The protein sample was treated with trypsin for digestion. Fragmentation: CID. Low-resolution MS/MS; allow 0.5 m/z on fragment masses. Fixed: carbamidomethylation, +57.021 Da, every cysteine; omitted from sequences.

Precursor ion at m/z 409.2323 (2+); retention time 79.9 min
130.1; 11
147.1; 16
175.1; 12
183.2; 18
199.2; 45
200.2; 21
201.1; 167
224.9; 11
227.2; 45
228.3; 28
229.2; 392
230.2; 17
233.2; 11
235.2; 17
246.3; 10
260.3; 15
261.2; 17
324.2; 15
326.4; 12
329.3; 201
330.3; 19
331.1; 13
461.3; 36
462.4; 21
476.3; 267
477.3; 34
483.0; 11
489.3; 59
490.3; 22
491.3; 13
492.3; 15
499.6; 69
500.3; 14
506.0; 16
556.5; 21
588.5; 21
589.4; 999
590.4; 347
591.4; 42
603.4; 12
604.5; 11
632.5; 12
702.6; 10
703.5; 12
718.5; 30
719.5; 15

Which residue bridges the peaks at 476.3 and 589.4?
A difference of 113.1 is observed; it matches leucine or isoleucine (L/I), residue mass 113.1.

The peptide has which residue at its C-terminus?
Arginine [R].

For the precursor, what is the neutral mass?
(m/z − 1.00728) × 2 = 816.450 Da.

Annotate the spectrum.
[(329.3, "y3 +PGR"), (476.3, "y4 +F"), (589.4, "y5 +L"), (718.5, "y6 +E"), (229.2, "b2 +VE"), (489.3, "b4 +LF"), (201.1, "a2"), (461.3, "a4"), (477.3, "y4 isotope"), (490.3, "b4 isotope"), (590.4, "y5 isotope"), (719.5, "y6 isotope")]

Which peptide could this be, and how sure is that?
VELFPGR
Est. probability: 0.98

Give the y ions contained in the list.
y3, y4, y5 and y6.